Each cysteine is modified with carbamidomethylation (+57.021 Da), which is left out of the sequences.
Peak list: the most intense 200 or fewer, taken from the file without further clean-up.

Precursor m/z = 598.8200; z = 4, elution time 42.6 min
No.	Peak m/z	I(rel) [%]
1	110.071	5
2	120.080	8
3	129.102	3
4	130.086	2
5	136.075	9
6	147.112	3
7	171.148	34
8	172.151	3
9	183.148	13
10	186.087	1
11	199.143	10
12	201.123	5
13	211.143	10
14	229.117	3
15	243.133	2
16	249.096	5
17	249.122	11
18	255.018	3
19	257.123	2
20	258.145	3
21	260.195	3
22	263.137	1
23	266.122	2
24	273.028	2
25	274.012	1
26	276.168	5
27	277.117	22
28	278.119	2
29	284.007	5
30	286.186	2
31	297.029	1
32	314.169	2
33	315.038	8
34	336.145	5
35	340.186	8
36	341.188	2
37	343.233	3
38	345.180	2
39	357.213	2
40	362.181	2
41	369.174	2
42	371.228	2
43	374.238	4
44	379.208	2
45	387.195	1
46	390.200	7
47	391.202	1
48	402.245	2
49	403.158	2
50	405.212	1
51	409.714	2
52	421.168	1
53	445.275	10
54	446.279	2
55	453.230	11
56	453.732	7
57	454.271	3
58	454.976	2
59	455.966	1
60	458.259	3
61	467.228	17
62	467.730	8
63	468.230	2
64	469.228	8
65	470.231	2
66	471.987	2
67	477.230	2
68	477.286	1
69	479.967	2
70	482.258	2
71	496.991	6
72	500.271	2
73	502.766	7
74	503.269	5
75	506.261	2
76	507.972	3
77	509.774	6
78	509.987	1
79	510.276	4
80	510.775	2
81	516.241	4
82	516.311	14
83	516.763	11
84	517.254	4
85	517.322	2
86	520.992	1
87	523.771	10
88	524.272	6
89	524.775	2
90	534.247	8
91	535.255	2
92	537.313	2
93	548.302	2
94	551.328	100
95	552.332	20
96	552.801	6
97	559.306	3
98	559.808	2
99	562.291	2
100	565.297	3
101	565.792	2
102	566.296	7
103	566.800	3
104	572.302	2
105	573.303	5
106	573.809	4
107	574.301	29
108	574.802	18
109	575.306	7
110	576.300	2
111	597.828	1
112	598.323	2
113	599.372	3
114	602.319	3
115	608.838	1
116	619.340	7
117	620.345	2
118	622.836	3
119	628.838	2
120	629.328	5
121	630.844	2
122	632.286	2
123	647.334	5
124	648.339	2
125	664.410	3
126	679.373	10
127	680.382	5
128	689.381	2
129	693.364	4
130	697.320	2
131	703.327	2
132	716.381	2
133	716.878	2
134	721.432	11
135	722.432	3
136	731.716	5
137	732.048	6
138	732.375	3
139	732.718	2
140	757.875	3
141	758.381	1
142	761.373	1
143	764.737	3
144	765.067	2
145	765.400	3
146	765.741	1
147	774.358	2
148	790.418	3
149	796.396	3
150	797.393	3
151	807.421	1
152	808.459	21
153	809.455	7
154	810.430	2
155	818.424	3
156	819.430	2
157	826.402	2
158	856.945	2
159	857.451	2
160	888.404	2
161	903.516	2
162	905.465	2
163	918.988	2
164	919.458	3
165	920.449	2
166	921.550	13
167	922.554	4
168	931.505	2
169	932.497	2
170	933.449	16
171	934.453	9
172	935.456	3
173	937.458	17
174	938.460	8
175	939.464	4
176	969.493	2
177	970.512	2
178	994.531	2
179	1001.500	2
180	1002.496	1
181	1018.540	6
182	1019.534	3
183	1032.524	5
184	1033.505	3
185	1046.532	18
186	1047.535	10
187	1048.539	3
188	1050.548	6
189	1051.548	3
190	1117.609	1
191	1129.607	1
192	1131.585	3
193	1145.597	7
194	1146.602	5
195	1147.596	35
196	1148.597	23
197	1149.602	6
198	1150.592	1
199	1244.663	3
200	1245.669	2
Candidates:
1. (+42.01)-LKDENPKQHIPLEEYAANLK, probability 0.90
Elemental formula: C107H170N28O34 | Calculated monoisotopic mass: 2391.2434 Da | Precursor mass error: +3.1 ppm | Bond coverage: 10 of 19 | Protein: Isoamyl acetate-hydrolyzing esterase 1 homolog (IAH1, Q2TAA2) | Location: 93-112 | Protein's organism: Homo sapiens | Neutral mass: 2391.251 Da | Stretches of unproven order: L1-H9
Peak assignments: 110.071 is imm(H), 129.102 is y(1)-H2O, 130.086 is y(1)-NH3, 136.075 is imm(Y), 147.112 is y(1), 257.123 is internal-AAN, 260.195 is y(2), 340.186 is internal-PLE, 341.188 is internal-PLE isotope, 357.213 is y(3)-NH3, 371.228 is a(3), 374.238 is y(3), 379.208 is internal-QHI, 445.275 is y(4), 446.279 is y(4) isotope, 469.228 is y(8)++, 516.311 is y(5), 565.297 is y(10)-H2O++, 574.301 is y(10)++, 574.802 is y(10)++ isotope, 575.306 is y(10)++ 2nd isotope, 630.844 is y(11)++, 632.286 is internal-PLEEY, 679.373 is y(6), 680.382 is y(6) isotope, 703.327 is internal-PLEEYA, 937.458 is y(8), 938.460 is y(8) isotope, 939.464 is y(8) 2nd isotope, 1001.500 is b(17)-NH3++, 1032.524 is y(9)-H2O, 1050.548 is y(9), 1051.548 is y(9) isotope, 1147.596 is y(10), 1148.597 is y(10) isotope, 1149.602 is y(10) 2nd isotope

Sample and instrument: Sample species: Homo sapiens. The method of fragmentation was HCD.